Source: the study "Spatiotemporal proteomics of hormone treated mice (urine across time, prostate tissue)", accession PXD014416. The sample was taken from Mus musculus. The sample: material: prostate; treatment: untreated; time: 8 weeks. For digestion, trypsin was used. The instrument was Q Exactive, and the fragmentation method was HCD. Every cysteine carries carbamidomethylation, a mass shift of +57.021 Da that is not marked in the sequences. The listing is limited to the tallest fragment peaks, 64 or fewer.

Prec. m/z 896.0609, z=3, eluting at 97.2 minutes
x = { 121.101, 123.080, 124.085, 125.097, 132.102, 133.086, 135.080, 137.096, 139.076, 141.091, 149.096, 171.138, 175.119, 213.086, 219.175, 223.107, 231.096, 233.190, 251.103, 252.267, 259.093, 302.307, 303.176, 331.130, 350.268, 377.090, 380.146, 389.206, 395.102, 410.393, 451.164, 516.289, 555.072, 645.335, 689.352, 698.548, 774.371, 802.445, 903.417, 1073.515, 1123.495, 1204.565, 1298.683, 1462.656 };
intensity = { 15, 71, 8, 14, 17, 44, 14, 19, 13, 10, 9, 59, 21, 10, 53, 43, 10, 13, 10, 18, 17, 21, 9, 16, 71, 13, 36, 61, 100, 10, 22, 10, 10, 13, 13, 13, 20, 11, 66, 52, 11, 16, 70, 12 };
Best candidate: EEMTEFMNLVEEMGIEEENVQR
Match confidence: 0.90
Modified residues: none
Calculated mass: 2685.1608 Da
Bond coverage: 10 of 21
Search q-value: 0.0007
From protein: Probasin (Pbsn, O08976)
Location: 140-161
Species: Mus musculus
Neutral mass: 2685.161 Da
Order not shown by the fragments: M3-V10, G14-I15, N19-V20
Identified fragments:
175.12	y1
231.10	a2
259.09	b2
303.18	y2
516.29	y4
645.34	y5
774.37	y6
903.42	y7
1073.52	y9
1204.57	y10
1462.66	y12